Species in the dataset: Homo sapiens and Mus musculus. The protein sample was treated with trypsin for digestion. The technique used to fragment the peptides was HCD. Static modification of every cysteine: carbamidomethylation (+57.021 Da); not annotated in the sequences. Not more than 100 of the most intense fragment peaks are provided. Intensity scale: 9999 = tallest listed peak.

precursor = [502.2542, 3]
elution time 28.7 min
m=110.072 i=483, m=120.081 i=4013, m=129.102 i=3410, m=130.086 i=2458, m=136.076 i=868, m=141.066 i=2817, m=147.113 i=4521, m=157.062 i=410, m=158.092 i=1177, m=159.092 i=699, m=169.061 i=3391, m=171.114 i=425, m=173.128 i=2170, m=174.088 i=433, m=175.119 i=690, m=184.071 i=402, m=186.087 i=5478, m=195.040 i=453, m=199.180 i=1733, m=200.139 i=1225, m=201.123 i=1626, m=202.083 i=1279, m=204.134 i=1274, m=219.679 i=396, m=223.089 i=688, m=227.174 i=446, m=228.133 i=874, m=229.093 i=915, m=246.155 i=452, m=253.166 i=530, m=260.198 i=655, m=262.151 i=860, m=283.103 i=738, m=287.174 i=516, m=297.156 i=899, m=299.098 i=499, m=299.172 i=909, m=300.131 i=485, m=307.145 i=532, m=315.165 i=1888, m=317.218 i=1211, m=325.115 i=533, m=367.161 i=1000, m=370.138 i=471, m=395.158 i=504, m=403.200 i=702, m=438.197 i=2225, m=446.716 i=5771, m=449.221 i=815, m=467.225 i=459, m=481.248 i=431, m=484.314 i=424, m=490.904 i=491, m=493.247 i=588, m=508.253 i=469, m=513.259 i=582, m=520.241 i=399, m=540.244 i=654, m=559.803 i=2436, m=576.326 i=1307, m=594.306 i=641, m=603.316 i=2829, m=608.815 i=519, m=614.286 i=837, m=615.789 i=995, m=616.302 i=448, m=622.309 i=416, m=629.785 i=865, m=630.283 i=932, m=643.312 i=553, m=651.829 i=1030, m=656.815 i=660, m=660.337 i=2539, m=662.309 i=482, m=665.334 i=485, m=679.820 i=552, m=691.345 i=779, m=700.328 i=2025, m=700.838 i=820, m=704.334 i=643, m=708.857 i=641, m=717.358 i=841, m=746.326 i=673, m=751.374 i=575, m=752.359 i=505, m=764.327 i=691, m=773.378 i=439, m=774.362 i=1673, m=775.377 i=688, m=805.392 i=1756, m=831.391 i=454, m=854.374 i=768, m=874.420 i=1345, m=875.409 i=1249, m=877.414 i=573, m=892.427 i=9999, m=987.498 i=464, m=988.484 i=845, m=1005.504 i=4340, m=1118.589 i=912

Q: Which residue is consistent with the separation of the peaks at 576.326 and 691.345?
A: For a gap of 115.019, the match is aspartate (D), with residue mass 115.027.

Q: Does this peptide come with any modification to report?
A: Modifications to report: none.

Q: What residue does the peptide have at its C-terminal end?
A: Lysine, written K.

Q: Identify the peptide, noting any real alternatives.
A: ANNSLISNDRSWK
Match probability: 99%

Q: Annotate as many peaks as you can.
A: 129.102 y1-H2O+; 130.086 y1-NH3+; 147.113 y1+; 158.092 a2+; 159.092 Imm-W; 169.061 b2-NH3+; 173.128 internal SL-CO; 174.088 internal NS-CO; 184.071 internal NS-H2O; 186.087 b2+; 199.180 internal LI-CO; 201.123 internal SL; 202.083 internal NS; 227.174 internal LI; 229.093 internal NN; 283.103 b3-NH3+; 297.156 internal NSL-H2O; 300.131 b3+; 315.165 internal NSL; 370.138 b4-NH3+; 403.200 y6++; 438.197 y7-NH3++; 446.716 y7++; 559.803 y9++; 576.326 y4+; 594.306 y10-H2O++; 603.316 y10++; 651.829 y11-NH3++; 660.337 y11++; 679.820 b12++; 691.345 y5+; 717.358 y12++; 805.392 y6+; 874.420 y7-H2O+; 875.409 y7-NH3+; 892.427 y7+; 987.498 y8-H2O+; 988.484 y8-NH3+; 1005.504 y8+; 1118.589 y9+